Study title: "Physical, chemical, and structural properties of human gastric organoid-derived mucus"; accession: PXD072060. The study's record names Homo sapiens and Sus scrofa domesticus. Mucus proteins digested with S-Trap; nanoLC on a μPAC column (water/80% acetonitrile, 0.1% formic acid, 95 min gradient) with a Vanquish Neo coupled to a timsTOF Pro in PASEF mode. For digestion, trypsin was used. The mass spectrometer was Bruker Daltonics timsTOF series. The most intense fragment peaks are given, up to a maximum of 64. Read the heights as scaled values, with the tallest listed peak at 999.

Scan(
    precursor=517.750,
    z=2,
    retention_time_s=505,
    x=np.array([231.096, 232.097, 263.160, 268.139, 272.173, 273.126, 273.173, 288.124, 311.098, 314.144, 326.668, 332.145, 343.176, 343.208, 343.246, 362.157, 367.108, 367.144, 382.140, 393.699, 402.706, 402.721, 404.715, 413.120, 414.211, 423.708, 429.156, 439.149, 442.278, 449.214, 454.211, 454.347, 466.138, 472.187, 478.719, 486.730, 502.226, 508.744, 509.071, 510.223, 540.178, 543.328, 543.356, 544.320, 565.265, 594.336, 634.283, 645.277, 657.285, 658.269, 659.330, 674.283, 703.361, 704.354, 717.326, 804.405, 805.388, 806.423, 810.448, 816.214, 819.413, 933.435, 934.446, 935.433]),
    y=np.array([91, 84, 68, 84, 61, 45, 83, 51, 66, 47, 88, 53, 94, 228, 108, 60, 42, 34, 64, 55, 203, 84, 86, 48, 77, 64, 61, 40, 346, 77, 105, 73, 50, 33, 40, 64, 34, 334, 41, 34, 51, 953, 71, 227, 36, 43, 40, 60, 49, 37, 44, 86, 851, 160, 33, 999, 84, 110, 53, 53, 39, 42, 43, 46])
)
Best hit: TETC[+57.0215]TVAPR
Probability correct: 99%
Formula: C41H71N13O16S
Intensity explained: 59%
Protein match: Trefoil factor 1 (TFF1, P04155)
Position in protein: 28-36
Measured neutral mass: 1033.485 Da
Residues the ladder does not order: P8-R9
Identified fragments:
272.173 → y2
343.208 → y3
442.278 → y4
543.328 → y5
703.361 → y6
804.405 → y7
402.706 → y7 2+
933.435 → y8
231.096 → b2
332.145 → b3
263.160 → y5-H2O 2+
343.176 → y6-H2O 2+
393.699 → y7-H2O 2+
674.283 → b6-H2O
508.744 → p-H2O 2+
934.446 → y8 M+1